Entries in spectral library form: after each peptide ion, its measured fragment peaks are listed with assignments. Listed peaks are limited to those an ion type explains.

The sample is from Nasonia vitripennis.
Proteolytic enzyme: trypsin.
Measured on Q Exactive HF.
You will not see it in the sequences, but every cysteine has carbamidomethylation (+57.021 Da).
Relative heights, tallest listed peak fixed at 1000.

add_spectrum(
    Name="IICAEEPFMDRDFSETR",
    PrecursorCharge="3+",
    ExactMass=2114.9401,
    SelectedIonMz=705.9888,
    mz=np.array([175.119, 199.180, 204.080, 227.175, 232.075, 259.092, 274.122, 276.166, 345.160, 361.116, 387.205, 455.724, 490.159, 491.192, 639.309, 692.310, 700.816, 754.329, 756.333, 765.339, 820.860, 829.857, 865.376, 893.415, 910.437, 936.396, 936.882, 945.395, 1001.936, 1383.604]),
    intensity=np.array([69, 583, 98, 196, 86, 25, 34, 253, 13, 65, 85, 63, 37, 13, 124, 15, 408, 15, 33, 179, 68, 289, 417, 14, 42, 60, 126, 1000, 91, 65]),
    ion=["y_1+", "a_2+", "int(CA-CO)", "b_2+", "int(CA)", "int(EE)", "int(IC)", "y_2+", "int(ICA)", "int(CAE)", "b_3+", "y_7++", "int(CAEE)", "int(PFMD)", "y_5+", "y_11-NH3++", "y_11++", "y_6+", "y_12-H2O++", "y_12++", "y_13-H2O++", "y_13++", "y_14++", "y_7-NH3+", "y_7+", "y_15-H2O++", "y_15-NH3++", "y_15++", "y_16++", "y_11-NH3+"]
)
Posterior probability: 0.99

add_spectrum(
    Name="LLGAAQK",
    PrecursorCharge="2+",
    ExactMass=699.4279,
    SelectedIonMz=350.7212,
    mz=np.array([84.045, 84.081, 86.097, 101.071, 129.102, 130.086, 143.118, 147.113, 171.113, 199.180, 227.175, 257.160, 294.179, 417.243, 474.266, 587.350]),
    intensity=np.array([27, 128, 1000, 28, 105, 48, 162, 91, 36, 524, 71, 33, 23, 20, 578, 93]),
    ion=["imm. Q-NH3", "imm. K-NH3", "imm. L/I", "imm. Q", "y_1-H2O+", "y_1-NH3+", "int(LG-CO)", "y_1+", "int(LG)", "a_2+", "b_2+", "y_2-H2O+", "y_6++", "y_4+", "y_5+", "y_6+"]
)
Posterior probability: 0.90

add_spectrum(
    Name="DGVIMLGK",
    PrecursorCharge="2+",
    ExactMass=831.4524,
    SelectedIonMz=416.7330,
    mz=np.array([72.081, 84.081, 86.097, 88.039, 129.102, 130.086, 143.118, 145.060, 147.113, 171.112, 173.055, 185.165, 186.123, 204.134, 213.160, 217.136, 244.129, 245.131, 272.123, 317.218, 448.256, 561.341]),
    intensity=np.array([658, 124, 1000, 68, 228, 93, 54, 46, 159, 62, 101, 66, 33, 243, 35, 65, 47, 97, 82, 176, 143, 230]),
    ion=["imm. V", "imm. K-NH3", "imm. L/I", "a_1+", "y_1-H2O+", "y_1-NH3+", "int(LG-CO)", "a_2+", "y_1+", "int(LG)", "b_2+", "int(VI-CO)", "y_2-H2O+", "y_2+", "int(VI)", "int(IM-CO)", "a_3+", "int(IM)", "b_3+", "y_3+", "y_4+", "y_5+"]
)
Posterior probability: 0.99

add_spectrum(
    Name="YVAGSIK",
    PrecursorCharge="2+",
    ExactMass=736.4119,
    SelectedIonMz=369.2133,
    mz=np.array([60.045, 72.081, 84.081, 86.097, 129.102, 130.086, 136.076, 147.112, 173.127, 201.124, 216.098, 228.134, 235.144, 260.195, 263.137, 347.227, 360.693, 404.248, 457.276, 475.291, 574.354]),
    intensity=np.array([55, 484, 250, 1000, 438, 181, 856, 317, 35, 33, 40, 66, 579, 62, 73, 34, 31, 51, 57, 409, 74]),
    ion=["imm. S", "imm. V", "imm. K-NH3", "imm. L/I", "y_1-H2O+", "y_1-NH3+", "imm. Y", "y_1+", "int(SI-CO)", "int(SI)", "int(AGS)", "int(VAG)", "a_2+", "y_2+", "b_2+", "y_3+", "p-NH3++", "y_4+", "y_5-H2O+", "y_5+", "y_6+"]
)
Posterior probability: 0.99

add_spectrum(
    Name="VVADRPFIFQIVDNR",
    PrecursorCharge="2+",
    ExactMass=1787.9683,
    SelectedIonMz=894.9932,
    mz=np.array([171.149, 175.119, 199.144, 272.135, 289.161, 387.161, 404.189, 541.311, 587.323, 694.380, 702.891, 873.460, 885.994, 886.484, 891.469, 898.503, 1045.572, 1173.636, 1248.672, 1286.736, 1385.784, 1500.822, 1573.803, 1614.853]),
    intensity=np.array([53, 128, 47, 93, 1000, 31, 36, 134, 24, 30, 372, 25, 57, 175, 56, 29, 29, 52, 223, 37, 40, 603, 27, 34]),
    ion=["a_2+", "y_1+", "b_2+", "y_2-NH3+", "y_2+", "y_3-NH3+", "y_3+", "b_5+", "b_10++", "y_11-NH3++", "y_11++", "y_7-H2O+", "p-H2O++", "p-NH3++", "y_7+", "b_8+", "b_9+", "b_10+", "y_10+", "b_11+", "b_12+", "b_13+", "y_13-NH3+", "b_14+"]
)
Posterior probability: 0.99

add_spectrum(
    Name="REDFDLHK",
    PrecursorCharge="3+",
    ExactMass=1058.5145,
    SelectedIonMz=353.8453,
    mz=np.array([84.045, 84.081, 86.097, 88.040, 102.055, 110.071, 112.087, 120.081, 129.102, 130.086, 142.589, 147.112, 199.131, 223.156, 251.150, 258.156, 266.161, 284.171, 286.150, 330.178, 348.168, 366.177, 384.151, 397.256, 401.177, 494.272, 512.282, 659.353, 663.272, 776.355]),
    intensity=np.array([27, 163, 372, 215, 25, 278, 35, 1000, 118, 76, 31, 111, 127, 24, 136, 14, 109, 192, 139, 56, 29, 82, 40, 105, 812, 48, 195, 14, 212, 28]),
    ion=["imm. E-H2O", "imm. K-NH3", "imm. L/I", "imm. D", "imm. E", "imm. H", "imm. R-NH3", "imm. F", "y_1-H2O+", "y_1-NH3+", "y_2++", "y_1+", "y_3++", "int(LH-CO)", "int(LH)", "a_2+", "y_2-H2O+", "y_2+", "b_2+", "y_5++", "p-NH3+++", "int(DLH)", "b_3-NH3+", "y_3+", "b_3+", "y_4-H2O+", "y_4+", "y_5+", "b_5+", "b_6+"]
)
Posterior probability: 0.99